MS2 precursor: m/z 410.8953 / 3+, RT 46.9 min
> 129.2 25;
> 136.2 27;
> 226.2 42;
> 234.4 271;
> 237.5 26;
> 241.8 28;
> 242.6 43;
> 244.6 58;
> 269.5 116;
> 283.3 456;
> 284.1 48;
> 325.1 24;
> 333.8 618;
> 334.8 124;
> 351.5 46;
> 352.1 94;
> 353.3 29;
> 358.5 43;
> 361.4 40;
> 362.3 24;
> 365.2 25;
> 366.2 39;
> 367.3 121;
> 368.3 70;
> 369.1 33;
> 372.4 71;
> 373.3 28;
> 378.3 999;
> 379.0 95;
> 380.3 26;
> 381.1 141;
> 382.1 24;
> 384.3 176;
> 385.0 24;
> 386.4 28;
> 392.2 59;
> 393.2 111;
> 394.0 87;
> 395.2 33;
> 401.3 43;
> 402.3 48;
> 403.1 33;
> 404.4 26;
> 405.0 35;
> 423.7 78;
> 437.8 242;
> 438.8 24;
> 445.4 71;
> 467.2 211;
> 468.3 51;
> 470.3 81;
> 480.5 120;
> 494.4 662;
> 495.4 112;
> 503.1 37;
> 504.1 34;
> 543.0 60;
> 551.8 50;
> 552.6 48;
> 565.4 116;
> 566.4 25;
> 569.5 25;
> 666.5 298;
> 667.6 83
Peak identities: no ion series assigned
Top hit: no confident match

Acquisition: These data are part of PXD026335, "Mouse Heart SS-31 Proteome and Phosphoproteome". Taxonomy: Mus musculus. The proteins underwent trypsin digestion. Ion dissociation was performed by CID. Fragment m/z values are accurate only to about 0.5.